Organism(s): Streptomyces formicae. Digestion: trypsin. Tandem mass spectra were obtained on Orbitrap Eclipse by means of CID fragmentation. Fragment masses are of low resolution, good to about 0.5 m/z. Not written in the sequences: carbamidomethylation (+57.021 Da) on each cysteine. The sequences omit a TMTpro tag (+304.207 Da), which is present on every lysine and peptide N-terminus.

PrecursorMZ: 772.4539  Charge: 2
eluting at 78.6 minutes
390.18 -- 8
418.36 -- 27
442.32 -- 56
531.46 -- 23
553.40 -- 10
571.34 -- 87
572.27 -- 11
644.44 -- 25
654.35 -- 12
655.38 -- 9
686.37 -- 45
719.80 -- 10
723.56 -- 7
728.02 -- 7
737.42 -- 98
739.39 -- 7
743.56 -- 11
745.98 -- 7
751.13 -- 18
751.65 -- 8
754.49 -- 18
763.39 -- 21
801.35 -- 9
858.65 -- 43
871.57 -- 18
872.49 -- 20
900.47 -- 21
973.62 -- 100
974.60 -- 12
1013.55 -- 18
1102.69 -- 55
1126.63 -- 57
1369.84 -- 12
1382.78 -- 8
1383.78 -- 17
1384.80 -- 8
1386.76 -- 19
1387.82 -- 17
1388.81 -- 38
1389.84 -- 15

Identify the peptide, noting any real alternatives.
ILIVDDEPAVR
Assignment confidence: 99%
Other possibilities: none

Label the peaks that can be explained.
973.62 b6; 571.34 y5; 1126.63 y10; 442.32 y4; 1102.69 b7; 686.37 y6; 858.65 b5; 418.36 b1; 644.44 b3; 531.46 b2; 900.47 y8; 763.39 precursor-H2O++; 1013.55 y9; 974.60 b6 isotope; 1369.84 b10; 572.27 y5 isotope; 743.56 b4; 553.40 y5-H2O; 801.35 y7; 390.18 a1

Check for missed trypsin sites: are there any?
Zero.

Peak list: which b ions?
b1, b2, b3, b4, b5, b6, b7 and b10.